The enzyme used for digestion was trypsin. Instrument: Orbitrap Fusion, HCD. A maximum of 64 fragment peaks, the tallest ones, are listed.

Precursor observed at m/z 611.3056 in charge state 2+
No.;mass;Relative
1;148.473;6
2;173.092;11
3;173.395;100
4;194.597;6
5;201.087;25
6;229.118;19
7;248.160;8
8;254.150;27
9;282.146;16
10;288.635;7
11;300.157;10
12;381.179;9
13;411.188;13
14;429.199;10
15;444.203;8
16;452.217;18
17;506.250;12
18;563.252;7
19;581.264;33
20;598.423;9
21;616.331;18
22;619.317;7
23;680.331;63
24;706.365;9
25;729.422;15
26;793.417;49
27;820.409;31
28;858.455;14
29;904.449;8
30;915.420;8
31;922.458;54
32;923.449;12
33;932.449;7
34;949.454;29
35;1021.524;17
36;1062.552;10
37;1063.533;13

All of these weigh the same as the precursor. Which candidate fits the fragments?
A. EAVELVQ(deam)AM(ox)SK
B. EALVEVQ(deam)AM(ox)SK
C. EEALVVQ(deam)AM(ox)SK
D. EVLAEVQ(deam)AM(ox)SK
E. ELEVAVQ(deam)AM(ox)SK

A, peptide EAVELVQ(deam)AM(ox)SK.

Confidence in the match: very strong
Peak assignments:
a2: 173.092
b2: 201.087
internal VE: 229.118
b3-H2O: 282.146
b3: 300.157
y3: 381.179
b4-H2O: 411.188
b4: 429.199
y4: 452.217
y5-H2O: 563.252
y5: 581.264
y6-CH4SO: 616.331
y6: 680.331
y7: 793.417
y8-CH4SO: 858.455
y8-H2O: 904.449
y8: 922.458
y9: 1021.524